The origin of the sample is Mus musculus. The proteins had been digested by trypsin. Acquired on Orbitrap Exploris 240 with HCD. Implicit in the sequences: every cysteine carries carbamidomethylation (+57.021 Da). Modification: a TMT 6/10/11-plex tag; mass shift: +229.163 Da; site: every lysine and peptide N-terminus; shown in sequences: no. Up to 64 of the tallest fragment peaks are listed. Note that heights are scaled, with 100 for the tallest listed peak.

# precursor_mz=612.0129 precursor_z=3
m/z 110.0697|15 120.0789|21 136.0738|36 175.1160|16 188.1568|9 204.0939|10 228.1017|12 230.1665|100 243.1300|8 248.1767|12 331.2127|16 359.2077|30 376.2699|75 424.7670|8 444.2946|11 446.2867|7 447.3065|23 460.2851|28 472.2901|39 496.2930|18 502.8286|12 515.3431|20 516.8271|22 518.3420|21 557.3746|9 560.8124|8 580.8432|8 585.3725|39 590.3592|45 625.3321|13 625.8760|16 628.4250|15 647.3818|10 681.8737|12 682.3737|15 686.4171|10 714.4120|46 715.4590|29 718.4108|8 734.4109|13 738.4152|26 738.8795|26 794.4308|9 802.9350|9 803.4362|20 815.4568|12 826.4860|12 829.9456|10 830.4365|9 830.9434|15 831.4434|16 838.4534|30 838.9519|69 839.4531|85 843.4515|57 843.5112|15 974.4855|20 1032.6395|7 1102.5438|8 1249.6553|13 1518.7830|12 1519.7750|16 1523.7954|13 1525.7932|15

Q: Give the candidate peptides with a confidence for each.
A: ELLEEMQSLRK
Estimated confidence: 0.99

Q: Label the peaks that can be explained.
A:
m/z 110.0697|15[?] 120.0789|21[?] 136.0738|36[?] 175.1160|16[?] 188.1568|9[?] 204.0939|10[?] 228.1017|12[?] 230.1665|100[cleaved tag] 243.1300|8[?] 248.1767|12[?] 331.2127|16[a(1)] 359.2077|30[b(1)] 376.2699|75[y(1)] 424.7670|8[?] 444.2946|11[a(2)] 446.2867|7[?] 447.3065|23[?] 460.2851|28[?] 472.2901|39[b(2)] 496.2930|18[y(6)++] 502.8286|12[?] 515.3431|20[y(2)-NH3] 516.8271|22[?] 518.3420|21[?] 557.3746|9[a(3)] 560.8124|8[y(7)++] 580.8432|8[?] 585.3725|39[b(3)] 590.3592|45[?] 625.3321|13[y(8)++] 625.8760|16[?] 628.4250|15[y(3)-NH3] 647.3818|10[?] 681.8737|12[y(9)++] 682.3737|15[y(9)++ 13C] 686.4171|10[a(4)] 714.4120|46[b(4)] 715.4590|29[y(4)-NH3] 718.4108|8[?] 734.4109|13[?] 738.4152|26[y(10)++] 738.8795|26[?] 794.4308|9[?] 802.9350|9[?] 803.4362|20[?] 815.4568|12[a(5)] 826.4860|12[?] 829.9456|10[?] 830.4365|9[?] 830.9434|15[?] 831.4434|16[?] 838.4534|30[?] 838.9519|69[?] 839.4531|85[?] 843.4515|57[b(5)] 843.5112|15[y(5)-NH3] 974.4855|20[b(6)] 1032.6395|7[?] 1102.5438|8[b(7)] 1249.6553|13[y(8)] 1518.7830|12[?] 1519.7750|16[?] 1523.7954|13[?] 1525.7932|15[?]

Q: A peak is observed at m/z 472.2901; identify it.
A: The m/z 472.2901 peak is b(2), meaning the first 2 residues (EL), charge 1+.

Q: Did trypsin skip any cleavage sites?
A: 1, C-terminal to R10.

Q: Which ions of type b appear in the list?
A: b1, b2, b3, b4, b5, b6 and b7.

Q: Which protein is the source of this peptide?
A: Serine/threonine-protein kinase MRCK beta (Cdc42bpb, Q7TT50), residues 920 to 930.